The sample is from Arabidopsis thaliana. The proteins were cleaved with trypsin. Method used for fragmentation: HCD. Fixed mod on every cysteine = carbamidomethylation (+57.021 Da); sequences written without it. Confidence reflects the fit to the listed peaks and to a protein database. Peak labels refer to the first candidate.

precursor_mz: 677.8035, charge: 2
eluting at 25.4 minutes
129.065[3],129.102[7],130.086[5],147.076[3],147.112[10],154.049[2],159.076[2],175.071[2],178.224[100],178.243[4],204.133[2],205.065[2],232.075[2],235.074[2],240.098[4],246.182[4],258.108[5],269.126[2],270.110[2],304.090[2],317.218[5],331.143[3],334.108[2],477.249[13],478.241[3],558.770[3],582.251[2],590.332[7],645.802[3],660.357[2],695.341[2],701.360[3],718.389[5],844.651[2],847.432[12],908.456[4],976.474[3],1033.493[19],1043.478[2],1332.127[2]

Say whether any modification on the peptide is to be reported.
Yes, the following: oxidation on M3.

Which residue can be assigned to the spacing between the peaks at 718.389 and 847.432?
The match is glutamate (E): gap 129.043, residue mass 129.043.

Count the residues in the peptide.
Length: 12 residues.

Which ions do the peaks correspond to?
129.102 = y1-18 | 130.086 = y1-17 | 147.076 = a2 | 147.112 = y1 | 175.071 = b2 | 246.182 = y2 | 258.108 = b3-64 | 317.218 = y3 | 331.143 = int. CAV | 334.108 = int. M(+15.99)GE | 477.249 = y4 | 582.251 = y10-17^2+ | 590.332 = y5 | 645.802 = parent-64^2+ | 701.360 = y6-17 | 718.389 = y6 | 847.432 = y7 | 976.474 = y8 | 1033.493 = y9

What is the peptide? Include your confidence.
SSM(+15.99)GEEQICAVK
How sure: 99%

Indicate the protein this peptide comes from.
Eukaryotic translation initiation factor 5A-2 (ELF5A-2, Q93VP3), residues 142 to 153; it is shared, with other genes numbering 2.

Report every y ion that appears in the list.
y1, y2, y3, y4, y5, y6, y7, y8 and y9.